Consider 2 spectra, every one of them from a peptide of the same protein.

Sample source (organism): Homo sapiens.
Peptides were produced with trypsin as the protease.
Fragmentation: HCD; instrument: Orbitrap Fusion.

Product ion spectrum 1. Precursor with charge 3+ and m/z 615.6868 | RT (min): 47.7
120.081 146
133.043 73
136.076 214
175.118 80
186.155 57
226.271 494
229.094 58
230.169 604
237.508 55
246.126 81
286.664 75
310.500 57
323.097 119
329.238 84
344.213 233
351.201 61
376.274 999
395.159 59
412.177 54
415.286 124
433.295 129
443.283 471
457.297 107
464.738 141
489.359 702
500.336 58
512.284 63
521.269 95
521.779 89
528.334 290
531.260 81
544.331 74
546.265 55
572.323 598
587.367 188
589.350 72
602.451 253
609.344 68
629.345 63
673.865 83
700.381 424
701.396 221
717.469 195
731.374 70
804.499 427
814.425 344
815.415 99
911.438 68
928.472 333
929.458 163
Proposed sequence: (tmt)-NVEQNNLSDLIK(tmt), probability 0.99
Peak identities:
- 229.09: internal NN
- 230.17: tag ion
- 344.21: b1
- 376.27: y1
- 415.29: a2
- 443.28: b2
- 489.36: y2
- 544.33: a3
- 572.32: b3
- 700.38: b4
- 717.47: y4
- 804.50: y5
- 814.43: b5
- 911.44: b6-NH3
- 928.47: b6

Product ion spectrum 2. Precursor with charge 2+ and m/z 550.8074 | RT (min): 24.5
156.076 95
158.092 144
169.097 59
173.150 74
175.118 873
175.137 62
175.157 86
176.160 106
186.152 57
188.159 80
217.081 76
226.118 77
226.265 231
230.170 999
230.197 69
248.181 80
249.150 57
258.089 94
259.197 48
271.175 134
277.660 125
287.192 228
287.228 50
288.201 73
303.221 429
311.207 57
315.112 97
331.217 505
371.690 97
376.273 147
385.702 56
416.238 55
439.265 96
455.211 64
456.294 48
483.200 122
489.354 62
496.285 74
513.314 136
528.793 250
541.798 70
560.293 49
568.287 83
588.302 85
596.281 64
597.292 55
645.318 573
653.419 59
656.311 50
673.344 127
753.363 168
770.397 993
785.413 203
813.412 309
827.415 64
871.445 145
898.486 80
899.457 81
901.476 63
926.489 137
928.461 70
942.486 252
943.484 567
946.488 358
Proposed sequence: (tmt)-TPC(cam)GPALR, probability 0.99
Peak identities:
- 158.09: y1-NH3
- 169.10: internal PA
- 175.12: y1
- 226.12: internal GPA
- 230.17: tag ion
- 258.09: internal PC(cam)
- 271.18: y2-NH3
- 288.20: y2
- 303.22: a1
- 315.11: internal PC(cam)G
- 331.22: b1
- 385.70: y7++
- 439.27: y4-NH3
- 456.29: y4
- 483.20: internal PC(cam)GPA
- 496.29: y5-NH3
- 513.31: y5
- 541.80: parent-H2O++
- 588.30: b3
- 596.28: internal PC(cam)GPAL
- 645.32: b4
- 656.31: y6-NH3
- 673.34: y6
- 753.36: y7-NH3
- 770.40: y7
- 785.41: a6
- 813.41: b6
- 926.49: b7

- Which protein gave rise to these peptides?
  RNA N(6)-adenosine-methyltransferase METTL16 (METTL16, Q86W50).

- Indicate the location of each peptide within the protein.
  NVEQNNLSDLIK (145-156), TPCGPALR (430-437).

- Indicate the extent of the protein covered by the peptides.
  covered=20; length=562 residues; coverage=4%